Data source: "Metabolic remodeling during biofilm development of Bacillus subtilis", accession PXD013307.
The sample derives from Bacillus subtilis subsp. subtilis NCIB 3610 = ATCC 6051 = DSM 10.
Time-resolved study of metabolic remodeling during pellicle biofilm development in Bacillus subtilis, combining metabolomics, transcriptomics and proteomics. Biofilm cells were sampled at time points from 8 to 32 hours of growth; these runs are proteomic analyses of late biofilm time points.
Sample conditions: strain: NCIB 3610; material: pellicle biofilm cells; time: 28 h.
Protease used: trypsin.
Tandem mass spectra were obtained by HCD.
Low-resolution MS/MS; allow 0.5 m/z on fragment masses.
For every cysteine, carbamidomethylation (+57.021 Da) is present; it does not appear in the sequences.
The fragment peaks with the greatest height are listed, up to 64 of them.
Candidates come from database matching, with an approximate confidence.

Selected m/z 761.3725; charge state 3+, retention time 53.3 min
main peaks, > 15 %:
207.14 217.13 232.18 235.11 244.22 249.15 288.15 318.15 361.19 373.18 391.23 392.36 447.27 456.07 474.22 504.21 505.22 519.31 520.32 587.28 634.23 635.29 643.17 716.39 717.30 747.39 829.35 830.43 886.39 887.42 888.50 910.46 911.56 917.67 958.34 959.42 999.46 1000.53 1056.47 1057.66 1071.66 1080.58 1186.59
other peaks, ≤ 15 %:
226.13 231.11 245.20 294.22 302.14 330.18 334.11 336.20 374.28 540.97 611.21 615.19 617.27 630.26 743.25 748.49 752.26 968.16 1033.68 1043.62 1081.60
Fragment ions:
* 294.22 = y(2) +FK
* 391.23 = y(3) +P
* 519.31 = y(4) +K
* 634.23 = y(5) +D
* 747.39 = y(6) +I
* 910.46 = y(7) +Y
* 1080.58 = y(9) +GL
* 540.97 = y(9)^2
* 361.19 = y(9)^3
* 917.67 = y(15)^2
* 968.16 = y(16)^2 +T
* 1033.68 = y(17)^2 +M
* 217.13 = b(2) +DT
* 643.17 = b(6)
* 829.35 = b(7) +W
* 958.34 = b(8) +E
* 630.26 = b(11)^2 +IMG
* 373.18 = y(3)-H2O
* 617.27 = y(5)-NH3
* 330.18 = b(3)-H2O
* 615.19 = a(6)
* 392.36 = y(3)+i
* 520.32 = y(4)+i
* 748.49 = y(6)+i
* 830.43 = b(7)+i
* 911.56 = y(7)+i
* 959.42 = b(8)+i
* 1081.60 = y(9)+i
Matches:
- DTMTGHWEIMGLYIDKPFK | 0.99
Mods: none
Elemental formula: C105H156N24O29S2
Theoretical neutral mass: 2281.0911 Da
Precursor error: +2.0 ppm
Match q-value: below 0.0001
Protein's organism: Bacillus subtilis
Observed mass: 2281.096 Da